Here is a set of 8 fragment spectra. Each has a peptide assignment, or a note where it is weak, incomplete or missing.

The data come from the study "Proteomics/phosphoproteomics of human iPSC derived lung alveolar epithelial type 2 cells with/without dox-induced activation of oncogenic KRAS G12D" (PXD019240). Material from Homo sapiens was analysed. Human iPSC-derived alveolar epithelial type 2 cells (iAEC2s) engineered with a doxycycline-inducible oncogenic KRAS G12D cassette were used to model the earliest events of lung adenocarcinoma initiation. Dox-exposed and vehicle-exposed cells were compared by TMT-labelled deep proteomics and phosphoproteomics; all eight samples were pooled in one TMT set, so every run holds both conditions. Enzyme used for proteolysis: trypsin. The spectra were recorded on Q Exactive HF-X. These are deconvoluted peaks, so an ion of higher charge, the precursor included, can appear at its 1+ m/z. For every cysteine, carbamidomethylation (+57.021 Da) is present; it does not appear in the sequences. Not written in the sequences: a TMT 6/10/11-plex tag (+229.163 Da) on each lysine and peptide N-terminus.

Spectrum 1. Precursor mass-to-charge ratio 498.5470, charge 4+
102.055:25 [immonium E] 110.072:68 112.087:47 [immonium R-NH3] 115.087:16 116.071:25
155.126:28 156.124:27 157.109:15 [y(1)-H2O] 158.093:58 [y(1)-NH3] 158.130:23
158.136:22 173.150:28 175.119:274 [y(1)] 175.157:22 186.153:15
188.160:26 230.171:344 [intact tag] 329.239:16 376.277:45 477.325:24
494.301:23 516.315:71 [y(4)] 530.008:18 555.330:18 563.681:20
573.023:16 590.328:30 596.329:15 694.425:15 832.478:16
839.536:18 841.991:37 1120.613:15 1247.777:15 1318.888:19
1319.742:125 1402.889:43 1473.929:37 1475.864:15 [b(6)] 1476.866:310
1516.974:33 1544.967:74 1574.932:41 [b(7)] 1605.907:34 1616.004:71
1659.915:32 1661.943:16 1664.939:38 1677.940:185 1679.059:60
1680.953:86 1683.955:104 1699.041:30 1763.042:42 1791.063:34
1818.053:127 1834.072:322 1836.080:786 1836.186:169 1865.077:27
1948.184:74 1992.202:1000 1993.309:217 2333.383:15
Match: CKQKQDVIER
How sure: 90%
Chemical formula: C77[13C]12H154N21[15N]3O24S
Share of listed intensity explained: 16%
Bond coverage: 3 of 9
Taxon: Homo sapiens
Order not fixed by the main ion series: C1-D6, I8-E9

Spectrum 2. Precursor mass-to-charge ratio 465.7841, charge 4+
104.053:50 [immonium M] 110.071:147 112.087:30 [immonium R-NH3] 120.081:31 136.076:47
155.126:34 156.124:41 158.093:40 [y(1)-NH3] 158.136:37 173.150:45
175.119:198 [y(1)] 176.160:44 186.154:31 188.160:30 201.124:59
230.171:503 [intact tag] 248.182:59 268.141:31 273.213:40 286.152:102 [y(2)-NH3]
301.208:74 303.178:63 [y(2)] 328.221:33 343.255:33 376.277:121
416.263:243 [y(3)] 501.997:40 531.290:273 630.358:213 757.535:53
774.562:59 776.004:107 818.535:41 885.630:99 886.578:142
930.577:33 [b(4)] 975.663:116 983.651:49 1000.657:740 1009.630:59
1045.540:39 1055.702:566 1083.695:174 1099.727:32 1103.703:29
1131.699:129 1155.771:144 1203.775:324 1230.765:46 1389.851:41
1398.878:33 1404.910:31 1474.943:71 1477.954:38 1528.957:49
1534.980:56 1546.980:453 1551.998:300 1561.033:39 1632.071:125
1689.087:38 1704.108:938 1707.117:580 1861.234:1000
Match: KPM[+15.9949]VVLGSSALQR
How sure: 90%
Chemical formula: C76[13C]8H148N20[15N]2O22S
Share of listed intensity explained: 13%
Bond coverage: 4 of 12
Taxon: Homo sapiens
Order not fixed by the main ion series: K1-V4, V5-A10

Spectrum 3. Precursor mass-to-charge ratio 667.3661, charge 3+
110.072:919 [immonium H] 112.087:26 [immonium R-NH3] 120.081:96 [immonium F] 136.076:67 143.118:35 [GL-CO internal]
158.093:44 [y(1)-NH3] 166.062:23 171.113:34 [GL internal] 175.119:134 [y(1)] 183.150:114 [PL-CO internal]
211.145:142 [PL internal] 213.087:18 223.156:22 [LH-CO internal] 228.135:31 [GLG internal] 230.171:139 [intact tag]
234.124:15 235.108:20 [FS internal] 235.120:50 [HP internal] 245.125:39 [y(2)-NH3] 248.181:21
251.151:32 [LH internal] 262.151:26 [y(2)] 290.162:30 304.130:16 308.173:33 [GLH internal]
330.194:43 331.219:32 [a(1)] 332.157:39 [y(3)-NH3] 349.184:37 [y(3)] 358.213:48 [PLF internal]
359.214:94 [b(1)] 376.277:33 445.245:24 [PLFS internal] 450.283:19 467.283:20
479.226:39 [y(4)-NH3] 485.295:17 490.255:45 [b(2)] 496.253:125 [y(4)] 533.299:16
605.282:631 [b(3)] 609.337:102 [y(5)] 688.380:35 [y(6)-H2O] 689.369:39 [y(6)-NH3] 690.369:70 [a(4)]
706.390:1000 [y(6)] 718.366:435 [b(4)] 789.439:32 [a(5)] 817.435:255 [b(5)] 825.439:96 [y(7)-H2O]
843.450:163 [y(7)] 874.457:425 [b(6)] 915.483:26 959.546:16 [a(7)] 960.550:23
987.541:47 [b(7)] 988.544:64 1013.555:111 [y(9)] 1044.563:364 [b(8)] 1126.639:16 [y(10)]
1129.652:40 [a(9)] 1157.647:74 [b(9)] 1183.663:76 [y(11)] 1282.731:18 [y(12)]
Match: EMDLVGLGLHPLFSSR
How sure: 99%
Chemical formula: C87[13C]4H147N22[15N]O25S
Share of listed intensity explained: 93%
Bond coverage: 15 of 15
Taxon: Homo sapiens
Order not fixed by the main ion series: none

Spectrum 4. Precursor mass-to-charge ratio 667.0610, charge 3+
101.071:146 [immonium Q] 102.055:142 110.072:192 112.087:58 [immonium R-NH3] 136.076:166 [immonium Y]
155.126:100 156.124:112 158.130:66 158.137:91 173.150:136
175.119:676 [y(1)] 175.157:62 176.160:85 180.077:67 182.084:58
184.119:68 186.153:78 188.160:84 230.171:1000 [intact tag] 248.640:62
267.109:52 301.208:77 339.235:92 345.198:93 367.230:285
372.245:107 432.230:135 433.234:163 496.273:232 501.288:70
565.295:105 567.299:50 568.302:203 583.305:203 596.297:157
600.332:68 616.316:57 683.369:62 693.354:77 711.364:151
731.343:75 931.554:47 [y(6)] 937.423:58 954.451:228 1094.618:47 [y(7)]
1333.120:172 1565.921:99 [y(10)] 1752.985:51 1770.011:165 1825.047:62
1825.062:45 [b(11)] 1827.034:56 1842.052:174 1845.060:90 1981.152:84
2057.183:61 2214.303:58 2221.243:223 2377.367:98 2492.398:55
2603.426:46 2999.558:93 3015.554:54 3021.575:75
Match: GFGGKYGVQKDR
How sure: 90%
Chemical formula: C82[13C]12H150N21[15N]3O23
Share of listed intensity explained: 28%
Bond coverage: 4 of 11
Taxon: Homo sapiens
Order not fixed by the main ion series: G1-F2, G3-K5, G7-D11

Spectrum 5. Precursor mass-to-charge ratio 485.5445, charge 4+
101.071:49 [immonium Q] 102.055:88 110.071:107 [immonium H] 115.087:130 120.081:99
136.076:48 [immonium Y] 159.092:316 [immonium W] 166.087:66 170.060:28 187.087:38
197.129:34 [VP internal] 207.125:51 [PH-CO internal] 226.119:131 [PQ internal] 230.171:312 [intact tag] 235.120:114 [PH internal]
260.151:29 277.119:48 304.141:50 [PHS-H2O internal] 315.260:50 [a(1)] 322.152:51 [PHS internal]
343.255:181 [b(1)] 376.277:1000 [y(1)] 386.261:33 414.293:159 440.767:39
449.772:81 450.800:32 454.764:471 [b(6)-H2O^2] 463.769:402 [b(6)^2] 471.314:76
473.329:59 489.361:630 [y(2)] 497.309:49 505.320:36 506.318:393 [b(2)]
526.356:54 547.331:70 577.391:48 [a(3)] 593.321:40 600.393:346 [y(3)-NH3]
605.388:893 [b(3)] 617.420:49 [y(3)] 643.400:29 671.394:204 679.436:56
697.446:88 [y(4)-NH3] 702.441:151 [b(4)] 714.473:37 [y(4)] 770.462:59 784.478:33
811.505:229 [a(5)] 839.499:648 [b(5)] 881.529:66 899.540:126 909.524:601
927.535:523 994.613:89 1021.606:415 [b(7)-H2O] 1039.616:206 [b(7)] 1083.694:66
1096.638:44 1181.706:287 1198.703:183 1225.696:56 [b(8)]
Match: LYVPHSLWPQIK
How sure: 99%
Chemical formula: C89[13C]8H149N19[15N]2O20
Share of listed intensity explained: 68%
Bond coverage: 11 of 11
Taxon: Homo sapiens
Order not fixed by the main ion series: none

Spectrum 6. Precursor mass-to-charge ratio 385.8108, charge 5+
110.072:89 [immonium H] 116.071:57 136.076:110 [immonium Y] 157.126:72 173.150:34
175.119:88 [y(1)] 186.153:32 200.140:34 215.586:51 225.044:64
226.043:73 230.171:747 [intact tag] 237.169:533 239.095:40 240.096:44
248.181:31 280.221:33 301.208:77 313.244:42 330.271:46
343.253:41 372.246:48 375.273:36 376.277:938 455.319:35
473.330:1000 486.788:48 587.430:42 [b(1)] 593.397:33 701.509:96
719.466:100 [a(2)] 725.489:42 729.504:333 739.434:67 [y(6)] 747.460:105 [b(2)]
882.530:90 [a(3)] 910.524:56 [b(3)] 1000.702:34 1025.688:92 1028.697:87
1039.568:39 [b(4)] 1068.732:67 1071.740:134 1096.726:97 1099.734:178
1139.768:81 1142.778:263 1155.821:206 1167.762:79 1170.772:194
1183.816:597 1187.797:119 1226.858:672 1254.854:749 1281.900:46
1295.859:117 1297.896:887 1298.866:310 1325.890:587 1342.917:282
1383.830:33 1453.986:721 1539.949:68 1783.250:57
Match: KCYEM[+15.9949]ASHLRR
How sure: 90%
Chemical formula: C76[13C]8H139N23[15N]2O22S2
Share of listed intensity explained: 13%
Bond coverage: 6 of 10
Taxon: Homo sapiens
Order not fixed by the main ion series: A6-R10

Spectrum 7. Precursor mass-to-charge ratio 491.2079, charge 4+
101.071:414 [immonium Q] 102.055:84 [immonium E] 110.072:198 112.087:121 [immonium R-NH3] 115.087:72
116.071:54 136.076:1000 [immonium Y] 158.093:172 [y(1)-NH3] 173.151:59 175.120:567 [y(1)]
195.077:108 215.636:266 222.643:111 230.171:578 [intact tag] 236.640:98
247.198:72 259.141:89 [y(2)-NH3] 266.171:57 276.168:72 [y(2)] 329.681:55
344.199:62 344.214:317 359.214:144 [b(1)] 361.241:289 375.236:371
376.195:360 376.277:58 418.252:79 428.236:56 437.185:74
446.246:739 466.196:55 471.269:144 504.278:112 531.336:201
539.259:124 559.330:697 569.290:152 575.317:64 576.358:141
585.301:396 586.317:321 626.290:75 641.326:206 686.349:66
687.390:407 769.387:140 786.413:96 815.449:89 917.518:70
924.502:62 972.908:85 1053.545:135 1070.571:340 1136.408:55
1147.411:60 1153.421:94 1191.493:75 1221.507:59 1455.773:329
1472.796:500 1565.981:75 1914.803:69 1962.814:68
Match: EACQQAGCCYDNTR
How sure: 60%
Next best: none of these [40%]

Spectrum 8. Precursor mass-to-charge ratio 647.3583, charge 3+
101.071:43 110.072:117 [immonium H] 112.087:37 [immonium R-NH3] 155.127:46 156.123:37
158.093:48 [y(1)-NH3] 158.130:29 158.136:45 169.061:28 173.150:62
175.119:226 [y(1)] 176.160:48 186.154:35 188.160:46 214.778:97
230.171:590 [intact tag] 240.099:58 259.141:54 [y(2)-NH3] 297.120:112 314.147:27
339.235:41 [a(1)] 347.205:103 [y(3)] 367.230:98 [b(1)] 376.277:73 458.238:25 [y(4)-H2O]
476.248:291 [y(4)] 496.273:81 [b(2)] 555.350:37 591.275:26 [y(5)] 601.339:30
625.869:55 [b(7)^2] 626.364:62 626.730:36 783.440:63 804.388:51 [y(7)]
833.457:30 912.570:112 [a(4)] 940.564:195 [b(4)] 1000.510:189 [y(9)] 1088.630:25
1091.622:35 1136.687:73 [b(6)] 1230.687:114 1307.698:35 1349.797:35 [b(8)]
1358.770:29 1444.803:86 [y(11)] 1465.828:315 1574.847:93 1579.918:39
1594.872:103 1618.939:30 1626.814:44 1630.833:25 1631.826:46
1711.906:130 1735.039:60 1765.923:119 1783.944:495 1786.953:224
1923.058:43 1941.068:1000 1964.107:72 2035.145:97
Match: HESKPVNVDEATR
How sure: 99%
Chemical formula: C77[13C]8H140N22[15N]2O27
Share of listed intensity explained: 38%
Bond coverage: 9 of 12
Taxon: Homo sapiens
Order not fixed by the main ion series: S3-K4, P5-V6, A11-T12